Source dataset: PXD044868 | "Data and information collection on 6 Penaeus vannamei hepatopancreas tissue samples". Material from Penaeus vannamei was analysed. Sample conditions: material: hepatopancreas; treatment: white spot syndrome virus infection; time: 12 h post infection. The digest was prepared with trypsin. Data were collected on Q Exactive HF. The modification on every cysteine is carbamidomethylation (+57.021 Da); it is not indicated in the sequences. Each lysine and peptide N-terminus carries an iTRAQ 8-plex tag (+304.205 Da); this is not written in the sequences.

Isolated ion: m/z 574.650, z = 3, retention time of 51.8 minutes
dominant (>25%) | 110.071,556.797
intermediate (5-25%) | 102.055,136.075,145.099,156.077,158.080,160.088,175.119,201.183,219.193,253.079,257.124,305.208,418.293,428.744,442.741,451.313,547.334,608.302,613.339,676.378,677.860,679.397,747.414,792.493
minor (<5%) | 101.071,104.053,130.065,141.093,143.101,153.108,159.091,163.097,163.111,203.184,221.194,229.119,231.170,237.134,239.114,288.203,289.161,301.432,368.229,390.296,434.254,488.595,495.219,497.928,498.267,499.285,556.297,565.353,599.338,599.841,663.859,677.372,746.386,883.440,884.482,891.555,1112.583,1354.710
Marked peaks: y2 231.170; y3 368.229; b1 418.293; b2 547.334; b3 676.378; b4 747.414; b5 884.482; b5^2 442.741; b6^2 499.285; b7 1112.583; b7^2 556.797; b8^2 613.339; b9 1354.710; b9^2 677.860; b10^2 746.386; a1 390.296; internal ID 229.119; internal HV 237.134; internal DLEH 495.219; imm E 102.055; imm H 110.071
Assignment: LEEAHIDLEHVL
Confidence: 99%
Other candidates: none close
Molecular formula: C70[13C]7H124N19[15N]O24; Theoretical neutral mass: 1720.9303 Da; Share of listed intensity explained: 57%; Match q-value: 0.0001; Protein's organism: Penaeus vannamei; Precursor neutral mass: 1720.928 Da